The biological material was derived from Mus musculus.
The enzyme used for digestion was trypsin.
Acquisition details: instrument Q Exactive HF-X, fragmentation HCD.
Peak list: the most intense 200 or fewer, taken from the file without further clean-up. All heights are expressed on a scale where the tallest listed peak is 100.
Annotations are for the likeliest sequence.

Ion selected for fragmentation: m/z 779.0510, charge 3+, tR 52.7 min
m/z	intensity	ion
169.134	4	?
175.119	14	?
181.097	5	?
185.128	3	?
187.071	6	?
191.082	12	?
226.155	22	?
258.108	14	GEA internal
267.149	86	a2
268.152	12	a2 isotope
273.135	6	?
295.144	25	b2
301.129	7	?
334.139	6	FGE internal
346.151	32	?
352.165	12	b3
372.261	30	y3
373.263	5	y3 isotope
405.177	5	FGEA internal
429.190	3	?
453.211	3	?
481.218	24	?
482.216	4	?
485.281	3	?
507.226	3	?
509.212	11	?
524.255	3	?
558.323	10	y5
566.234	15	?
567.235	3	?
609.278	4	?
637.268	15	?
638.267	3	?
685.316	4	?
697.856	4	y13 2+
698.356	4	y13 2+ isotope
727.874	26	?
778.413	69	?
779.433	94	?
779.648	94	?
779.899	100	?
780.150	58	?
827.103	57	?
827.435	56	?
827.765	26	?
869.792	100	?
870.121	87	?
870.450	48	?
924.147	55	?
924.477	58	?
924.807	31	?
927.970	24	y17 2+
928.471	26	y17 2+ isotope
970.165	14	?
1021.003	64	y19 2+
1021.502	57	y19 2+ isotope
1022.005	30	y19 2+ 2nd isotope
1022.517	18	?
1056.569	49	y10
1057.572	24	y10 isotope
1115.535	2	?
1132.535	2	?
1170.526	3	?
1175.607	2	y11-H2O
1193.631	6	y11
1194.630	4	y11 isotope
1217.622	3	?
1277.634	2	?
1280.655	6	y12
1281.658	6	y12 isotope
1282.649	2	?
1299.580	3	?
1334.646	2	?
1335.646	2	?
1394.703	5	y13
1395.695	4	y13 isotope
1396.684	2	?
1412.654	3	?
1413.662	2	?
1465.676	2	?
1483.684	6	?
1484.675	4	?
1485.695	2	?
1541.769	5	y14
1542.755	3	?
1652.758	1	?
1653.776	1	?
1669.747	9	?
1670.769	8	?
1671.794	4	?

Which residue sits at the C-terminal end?
The residue is lysine (K).

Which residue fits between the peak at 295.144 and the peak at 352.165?
The residue mass of glycine (G) is 57.021, which matches the gap of 57.021.

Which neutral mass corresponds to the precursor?
Evaluating 3 × (m/z − 1.00728) gives 2334.131 Da.

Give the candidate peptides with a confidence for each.
FFGEALEFNSHPSNSIGEPKK
Probability correct: 99%

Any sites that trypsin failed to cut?
1 skipped, after K20.

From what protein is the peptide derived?
Zinc finger protein 592 (Znf592, Q8BHZ4), residues 235 to 255; the same sequence is also encoded elsewhere (other genes: 1).

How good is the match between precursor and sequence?
theoretical_mz=779.0500; error=+1.3 ppm.

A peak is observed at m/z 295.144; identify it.
Assignment for m/z 295.144: b2, i.e. the first 2 residues (FF), charge 1+.